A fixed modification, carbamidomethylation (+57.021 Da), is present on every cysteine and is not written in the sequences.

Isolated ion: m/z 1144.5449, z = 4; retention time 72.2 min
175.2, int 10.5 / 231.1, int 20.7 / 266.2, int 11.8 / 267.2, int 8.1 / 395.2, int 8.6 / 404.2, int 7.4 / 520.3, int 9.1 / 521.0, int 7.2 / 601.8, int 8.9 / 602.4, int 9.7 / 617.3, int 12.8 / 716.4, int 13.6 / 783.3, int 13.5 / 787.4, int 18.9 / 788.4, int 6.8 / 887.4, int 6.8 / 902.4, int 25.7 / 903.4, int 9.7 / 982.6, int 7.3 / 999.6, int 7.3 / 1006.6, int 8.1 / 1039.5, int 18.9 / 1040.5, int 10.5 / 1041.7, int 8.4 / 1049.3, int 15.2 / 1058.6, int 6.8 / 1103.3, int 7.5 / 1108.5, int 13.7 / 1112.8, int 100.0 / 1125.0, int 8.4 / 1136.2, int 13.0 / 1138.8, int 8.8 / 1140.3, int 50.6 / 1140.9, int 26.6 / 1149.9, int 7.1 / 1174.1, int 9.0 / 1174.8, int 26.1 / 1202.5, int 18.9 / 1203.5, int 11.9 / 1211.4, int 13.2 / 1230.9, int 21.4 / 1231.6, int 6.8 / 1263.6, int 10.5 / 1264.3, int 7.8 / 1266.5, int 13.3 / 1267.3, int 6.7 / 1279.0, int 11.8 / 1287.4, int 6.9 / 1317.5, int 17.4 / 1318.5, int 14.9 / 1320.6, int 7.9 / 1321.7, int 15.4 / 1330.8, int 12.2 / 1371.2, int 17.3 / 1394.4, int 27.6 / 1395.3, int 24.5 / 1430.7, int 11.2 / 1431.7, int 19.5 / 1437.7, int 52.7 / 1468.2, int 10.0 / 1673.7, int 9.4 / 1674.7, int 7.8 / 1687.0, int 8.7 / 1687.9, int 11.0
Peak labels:
175.2: y1
266.2: b2
395.2: b3
404.2: y3
520.3: y9^2 or b9-H2O^2
601.8: y10^2
617.3: y5
716.4: y6
787.4: y7
788.4: y7 isotope
887.4: b24^3
902.4: y8
903.4: y8 isotope
982.6: b17^2
999.6: y26^3
1039.5: y9
1049.3: b28^3
1140.3: precursor-H2O^4
1174.8: b21^2
1202.5: y10
1203.5: y10 isotope
1211.4: y32^3
1230.9: b22^2
1266.5: b23^2
1287.4: b34^3
1317.5: y11
1318.5: y11 isotope
1320.6: b35^3
1321.7: b24-H2O^2 or y35^3
1330.8: b24^2
1371.2: y24^2
1430.7: y12
1437.7: y38^3
1673.7: y14
1674.7: y14 isotope
Candidates:
1) KHEAFESDLAAHQDRVEQ[Deamidated]IAAIAQELNELDYHDAVNVNDR, probability 0.40
2) KHEAFESDLAAHQDRVEQIAAIAQ[Deamidated]ELNELDYHDAVNVNDR, probability 0.20
3) KHEAFESDLAAHQ[Deamidated]DRVEQIAAIAQELNELDYHDAVNVNDR, probability 0.10
4) KHEAFESDLAAHQDRVEQIAAIAQELN[Deamidated]ELDYHDAVNVNDR, probability 0.05
5) none of these, probability 0.25
The fragments leave the site open.

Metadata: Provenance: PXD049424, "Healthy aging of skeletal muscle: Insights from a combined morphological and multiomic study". The sample was sourced from Homo sapiens. Experimental condition: material: skeletal muscle biopsy; clinical group: healthy (no neuromuscular disorder); extract: whole tissue protein lysate, tryptic digest. Protein cleavage by trypsin. MS instrument: Orbitrap Fusion Lumos | fragmentation: HCD. The fragment scans are low resolution (about ±0.5 m/z).